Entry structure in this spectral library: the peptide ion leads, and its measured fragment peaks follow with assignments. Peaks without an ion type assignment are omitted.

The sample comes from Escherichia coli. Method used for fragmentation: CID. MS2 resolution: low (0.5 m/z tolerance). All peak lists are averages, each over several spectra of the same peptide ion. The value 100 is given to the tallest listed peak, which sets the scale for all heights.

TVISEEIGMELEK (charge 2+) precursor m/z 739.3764
389.20 14 y3+
500.20 10 y4-H2O+
518.20 37 y4+
519.20 9 y4+ isotope
639.30 30 y11++
641.20 21 b6-H2O+
642.20 9 b6-H2O+ isotope
649.20 32 y5+
650.30 12 y5+ isotope
659.40 17 b6+
706.20 100 y6+
707.30 34 y6+ isotope
730.10 21 prec-H2O++
772.20 13 b7+
811.20 12 b8-H2O+
819.30 33 y7+
820.40 12 y7+ isotope
829.40 19 b8+
830.30 9 b8+ isotope
948.20 29 y8+
960.20 23 b9+
961.20 9 b9+ isotope
1077.40 15 y9+
1089.30 22 b10+
1164.40 43 y10+
1165.50 27 y10+ isotope
1277.60 39 y11+
1278.50 18 y11+ isotope
1331.30 19 b12+
1332.50 15 b12+ isotope
Confidence: 0.99